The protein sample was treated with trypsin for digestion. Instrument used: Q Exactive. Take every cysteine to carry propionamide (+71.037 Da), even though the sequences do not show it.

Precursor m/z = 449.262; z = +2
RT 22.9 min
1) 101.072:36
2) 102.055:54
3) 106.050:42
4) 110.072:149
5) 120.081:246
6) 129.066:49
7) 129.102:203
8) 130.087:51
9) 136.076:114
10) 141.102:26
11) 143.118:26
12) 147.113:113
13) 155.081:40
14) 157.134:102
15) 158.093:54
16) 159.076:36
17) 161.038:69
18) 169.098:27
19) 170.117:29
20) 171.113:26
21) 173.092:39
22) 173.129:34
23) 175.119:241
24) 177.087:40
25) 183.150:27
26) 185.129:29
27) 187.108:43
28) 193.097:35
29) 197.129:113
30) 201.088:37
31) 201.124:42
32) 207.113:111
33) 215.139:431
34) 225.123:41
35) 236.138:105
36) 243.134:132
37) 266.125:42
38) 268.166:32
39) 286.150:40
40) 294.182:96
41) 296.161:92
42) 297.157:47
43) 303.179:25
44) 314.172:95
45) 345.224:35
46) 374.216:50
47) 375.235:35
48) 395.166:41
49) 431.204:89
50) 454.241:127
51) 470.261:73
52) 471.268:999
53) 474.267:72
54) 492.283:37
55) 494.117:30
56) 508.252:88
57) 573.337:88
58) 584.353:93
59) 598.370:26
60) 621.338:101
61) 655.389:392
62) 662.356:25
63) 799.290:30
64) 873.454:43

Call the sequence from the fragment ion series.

With a charge of 2+, the precursor at m/z 449.262 amounts to 896.509 Da as a neutral molecule.

Beginning at water plus a proton (19.018), read the y ions from the C-terminus:
y1 175.119: +156.101 = R
y2 303.179: +128.060 = Q
y3 374.216: +71.037 = A
y4 471.268: +97.052 = P
y5 584.353: +113.085 = L/I
y6 655.389: +71.036 = A
Between the last y ion and the whole peptide (MH+): 242.13 = a gap, perhaps E + L/I, or K + N

b series (read from the N-terminus; start 1.007, a proton):
b2 243.134: +242.127 = a gap, perhaps E + L/I, or K + N
b3 314.172: +71.038 = A

These singly charged ions give only part of the sequence: (242.127 Da)ALPAQR. L stands for leucine or isoleucine, which have the same mass.

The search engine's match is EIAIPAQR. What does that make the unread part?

The gap of 242.127 is EI, calculated 242.127.
Calculated mass 896.508 Da; observed 896.509 Da.

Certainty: 0.99
Assigned peaks: y4 471.268 | a2 215.139 | y6 655.389 | y1 175.119 | b2 243.134 | y4-NH3 454.241 | y4 2+ 236.138 | IA-CO internal 157.134 | b3 314.172 | y5 584.353 | b3-H2O 296.161 | y1-NH3 158.093 | a1 102.055 | y3 374.216 | PAQ internal 297.157 | b2-H2O 225.123 | y2-NH3 286.150 | Imm-Q 101.072 | IA internal 185.129 | PA internal 169.098 | PA-CO internal 141.102 | y2 303.179